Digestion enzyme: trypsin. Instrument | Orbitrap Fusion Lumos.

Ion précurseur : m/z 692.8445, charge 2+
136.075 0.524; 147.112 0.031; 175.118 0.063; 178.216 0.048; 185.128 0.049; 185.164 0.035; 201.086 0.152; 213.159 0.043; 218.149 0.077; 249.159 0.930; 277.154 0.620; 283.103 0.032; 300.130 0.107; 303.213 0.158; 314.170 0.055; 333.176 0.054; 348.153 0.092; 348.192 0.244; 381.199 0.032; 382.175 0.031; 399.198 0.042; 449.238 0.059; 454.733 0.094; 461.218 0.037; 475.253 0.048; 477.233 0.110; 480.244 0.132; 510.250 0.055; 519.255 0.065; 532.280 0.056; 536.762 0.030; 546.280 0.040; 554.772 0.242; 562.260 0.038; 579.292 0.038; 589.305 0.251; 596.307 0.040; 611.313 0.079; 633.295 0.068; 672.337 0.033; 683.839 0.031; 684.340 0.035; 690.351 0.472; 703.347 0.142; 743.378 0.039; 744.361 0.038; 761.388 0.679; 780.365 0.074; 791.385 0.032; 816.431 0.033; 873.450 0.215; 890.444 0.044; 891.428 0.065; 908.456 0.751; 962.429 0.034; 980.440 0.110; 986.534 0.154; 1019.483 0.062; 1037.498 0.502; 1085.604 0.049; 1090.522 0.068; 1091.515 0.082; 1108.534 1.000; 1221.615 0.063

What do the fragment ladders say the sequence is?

The precursor's neutral mass is 1383.674 Da, given m/z 692.8445 and charge 2+.

y series read C-terminus first; origin at water plus a proton (19.018):
y1 147.112: +128.094 = K
y2 303.213: +156.101 = R
y4 532.280: +229.067 = a gap that could be D + N
y5 589.305: +57.025 = G
y6 690.351: +101.046 = T
y7 761.388: +71.037 = A
y8 908.456: +147.068 = F
y9 1037.498: +129.042 = E
y10 1108.534: +71.036 = A
y11 1221.615: +113.081 = L/I
Delta (MH+ - last y): 163.07 = Y

The b series is read from the N-terminus and starts from a proton (1.007):
b2 277.154: +276.147 = a gap that could be L/I + Y
b3 348.192: +71.038 = A
b4 477.233: +129.041 = E

These singly charged ions give only part of the sequence: YLAEFATG(229.067 Da)RK. Any L could be I.

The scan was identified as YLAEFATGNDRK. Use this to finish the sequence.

229.067 = ND (calculated 229.070)
Calculated mass 1383.678 Da; observed 1383.674 Da.

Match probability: 99%
Ion assignments: 136.075 is immonium Y, 147.112 is y1, 185.128 is internal LA, 201.086 is internal AE, 249.159 is a2, 277.154 is b2, 303.213 is y2, 314.170 is internal LAE, 348.153 is internal AEF, 348.192 is b3, 381.199 is y7^2, 449.238 is a4, 454.733 is y8^2, 477.233 is b4, 510.250 is y9-H2O^2, 519.255 is y9^2, 532.280 is y4, 554.772 is y10^2, 589.305 is y5, 611.313 is y11^2, 672.337 is y6-H2O, 683.839 is prec-H2O^2, 684.340 is prec-H2O^2 13C, 690.351 is y6, 743.378 is y7-H2O, 744.361 is y7-NH3, 761.388 is y7, 890.444 is y8-H2O, 891.428 is y8-NH3, 908.456 is y8, 1019.483 is y9-H2O, 1037.498 is y9, 1090.522 is y10-H2O, 1091.515 is y10-NH3, 1108.534 is y10, 1221.615 is y11